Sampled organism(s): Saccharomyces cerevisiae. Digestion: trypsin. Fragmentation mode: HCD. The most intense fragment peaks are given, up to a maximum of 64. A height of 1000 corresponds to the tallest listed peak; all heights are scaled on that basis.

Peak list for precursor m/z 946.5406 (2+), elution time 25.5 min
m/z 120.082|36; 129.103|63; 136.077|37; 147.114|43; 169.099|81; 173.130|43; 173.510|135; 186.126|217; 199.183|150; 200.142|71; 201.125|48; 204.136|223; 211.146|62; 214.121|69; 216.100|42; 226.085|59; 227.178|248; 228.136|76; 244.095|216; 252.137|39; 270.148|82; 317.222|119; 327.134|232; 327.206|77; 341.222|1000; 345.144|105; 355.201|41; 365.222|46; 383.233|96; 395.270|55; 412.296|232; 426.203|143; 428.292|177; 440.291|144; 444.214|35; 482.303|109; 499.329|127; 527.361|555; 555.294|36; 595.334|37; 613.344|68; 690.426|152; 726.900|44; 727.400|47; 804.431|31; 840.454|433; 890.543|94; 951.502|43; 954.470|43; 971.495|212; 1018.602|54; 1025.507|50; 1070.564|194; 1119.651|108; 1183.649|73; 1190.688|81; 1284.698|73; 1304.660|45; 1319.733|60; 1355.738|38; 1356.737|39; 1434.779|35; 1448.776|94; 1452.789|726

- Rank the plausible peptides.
  LLNVPATIVMPEDAPALK
Confidence: high, 99%

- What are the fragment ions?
  y1-18: 129.103
y1: 147.114
internal PA: 169.099
internal NV-28: 186.126
a2: 199.183
internal LN-28: 200.142
internal NV: 214.121
b2: 227.178
internal LN: 228.136
internal PAT-18: 252.137
internal PAT: 270.148
internal LNV: 327.206
b3: 341.222
internal PATI: 383.233
a4: 412.296
y4: 428.292
b4: 440.291
y5-17: 482.303
y5: 499.329
internal PATIVM: 613.344
y14^2+: 726.900
y14^2+ iso1: 727.400
y8: 840.454
y9-17: 954.470
y9: 971.495
y10: 1070.564
y11: 1183.649
y12: 1284.698
y13: 1355.738
y13 iso1: 1356.737
y14-18: 1434.779
y14: 1452.789

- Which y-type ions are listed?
  y1, y4, y5, y8, y9, y10, y11, y12, y13 and y14.

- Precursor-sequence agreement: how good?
  The deviation from the calculated m/z of 946.5317 is +9.4 ppm.